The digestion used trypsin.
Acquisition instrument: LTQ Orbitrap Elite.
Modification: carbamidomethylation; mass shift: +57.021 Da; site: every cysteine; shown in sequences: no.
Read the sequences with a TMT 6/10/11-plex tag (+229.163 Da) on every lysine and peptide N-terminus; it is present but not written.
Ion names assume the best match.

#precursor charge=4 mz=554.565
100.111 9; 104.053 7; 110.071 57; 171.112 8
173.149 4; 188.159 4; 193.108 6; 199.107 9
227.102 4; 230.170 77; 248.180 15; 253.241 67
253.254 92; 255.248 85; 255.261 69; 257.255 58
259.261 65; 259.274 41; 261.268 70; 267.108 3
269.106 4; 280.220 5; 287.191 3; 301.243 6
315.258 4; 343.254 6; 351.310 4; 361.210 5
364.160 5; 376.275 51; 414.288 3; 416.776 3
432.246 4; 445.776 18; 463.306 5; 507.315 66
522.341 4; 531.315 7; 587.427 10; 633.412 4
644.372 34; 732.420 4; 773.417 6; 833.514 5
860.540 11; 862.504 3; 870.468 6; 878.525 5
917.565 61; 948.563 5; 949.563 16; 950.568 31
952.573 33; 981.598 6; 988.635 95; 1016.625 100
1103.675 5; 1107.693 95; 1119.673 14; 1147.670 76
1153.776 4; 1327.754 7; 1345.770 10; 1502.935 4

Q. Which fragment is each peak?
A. 376.275 is y1, 507.315 is y2, 644.372 is y3, 773.417 is y4, 870.468 is y5, 587.427 is b1, 860.540 is b3, 917.565 is b4, 1016.625 is b5, 1147.670 is b6, 1345.770 is b8, 1327.754 is b8-18, 988.635 is a5, 1119.673 is a6, 364.160 is int PEH, 104.053 is imm M, 110.071 is imm H, 230.170 is whole tag

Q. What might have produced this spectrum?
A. KLCGVMPTPEHMK (99%)

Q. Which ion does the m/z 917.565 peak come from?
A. The peak at m/z 917.565 is the ion b4, which here means the first 4 residues (KLCG), charge 1+.

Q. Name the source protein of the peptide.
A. Cathepsin B-like cysteine proteinase (MGAL_10B076451, A0A8B6DHE3), residues 60 to 72.

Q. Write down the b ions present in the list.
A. b1, b3, b4, b5, b6 and b8.